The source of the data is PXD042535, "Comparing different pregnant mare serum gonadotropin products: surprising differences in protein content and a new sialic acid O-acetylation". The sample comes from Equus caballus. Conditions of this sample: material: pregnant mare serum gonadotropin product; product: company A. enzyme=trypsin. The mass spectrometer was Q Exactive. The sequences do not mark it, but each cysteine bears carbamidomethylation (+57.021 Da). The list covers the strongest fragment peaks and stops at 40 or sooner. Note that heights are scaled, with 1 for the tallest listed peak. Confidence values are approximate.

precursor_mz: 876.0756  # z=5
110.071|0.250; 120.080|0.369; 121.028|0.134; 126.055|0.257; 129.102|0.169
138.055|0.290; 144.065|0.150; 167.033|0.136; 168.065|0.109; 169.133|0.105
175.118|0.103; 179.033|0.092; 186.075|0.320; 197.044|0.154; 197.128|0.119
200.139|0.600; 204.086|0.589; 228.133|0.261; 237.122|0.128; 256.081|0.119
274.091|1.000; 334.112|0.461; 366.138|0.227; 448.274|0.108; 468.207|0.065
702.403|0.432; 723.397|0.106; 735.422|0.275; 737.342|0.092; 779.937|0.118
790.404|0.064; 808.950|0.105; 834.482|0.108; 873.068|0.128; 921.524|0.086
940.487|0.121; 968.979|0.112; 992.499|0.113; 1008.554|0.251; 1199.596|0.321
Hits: none found